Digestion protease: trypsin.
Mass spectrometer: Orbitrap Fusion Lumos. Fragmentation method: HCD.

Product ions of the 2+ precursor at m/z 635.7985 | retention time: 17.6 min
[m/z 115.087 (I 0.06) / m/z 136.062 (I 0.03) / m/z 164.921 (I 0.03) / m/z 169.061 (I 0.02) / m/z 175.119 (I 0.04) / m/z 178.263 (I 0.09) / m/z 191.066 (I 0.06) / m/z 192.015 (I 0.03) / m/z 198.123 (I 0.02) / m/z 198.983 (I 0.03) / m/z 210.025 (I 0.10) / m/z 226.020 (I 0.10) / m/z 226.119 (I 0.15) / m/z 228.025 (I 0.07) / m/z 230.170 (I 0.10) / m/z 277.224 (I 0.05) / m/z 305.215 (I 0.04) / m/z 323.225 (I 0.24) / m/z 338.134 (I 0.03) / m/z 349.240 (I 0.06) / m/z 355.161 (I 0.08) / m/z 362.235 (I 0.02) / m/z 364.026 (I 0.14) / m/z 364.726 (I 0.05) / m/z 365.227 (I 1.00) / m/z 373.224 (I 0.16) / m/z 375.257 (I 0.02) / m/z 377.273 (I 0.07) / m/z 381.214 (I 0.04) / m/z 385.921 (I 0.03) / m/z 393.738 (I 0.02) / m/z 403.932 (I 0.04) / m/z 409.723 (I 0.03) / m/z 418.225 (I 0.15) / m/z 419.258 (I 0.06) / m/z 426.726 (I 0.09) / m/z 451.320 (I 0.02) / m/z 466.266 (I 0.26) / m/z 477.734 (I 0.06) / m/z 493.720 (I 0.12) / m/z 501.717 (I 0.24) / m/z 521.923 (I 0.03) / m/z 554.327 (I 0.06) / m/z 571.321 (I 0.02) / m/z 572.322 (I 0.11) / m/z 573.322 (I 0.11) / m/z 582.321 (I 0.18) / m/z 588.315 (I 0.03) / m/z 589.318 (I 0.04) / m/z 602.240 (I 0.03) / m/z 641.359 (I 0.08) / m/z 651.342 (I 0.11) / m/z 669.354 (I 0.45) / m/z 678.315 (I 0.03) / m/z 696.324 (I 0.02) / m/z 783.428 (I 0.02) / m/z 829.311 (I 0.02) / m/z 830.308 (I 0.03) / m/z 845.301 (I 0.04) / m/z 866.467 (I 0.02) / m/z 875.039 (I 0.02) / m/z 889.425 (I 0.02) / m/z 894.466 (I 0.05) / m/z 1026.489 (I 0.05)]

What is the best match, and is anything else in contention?
#1 (tmtpro)-GGYSPQEGGD (very high, 99%)

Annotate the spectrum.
[(191.07, "y2"), (305.22, "intact tag"), (362.24, "b1"), (419.26, "b2"), (554.33, "a3"), (582.32, "b3"), (602.24, "y6"), (641.36, "a4"), (651.34, "b4-H2O"), (669.35, "b4"), (866.47, "a6"), (894.47, "b6")]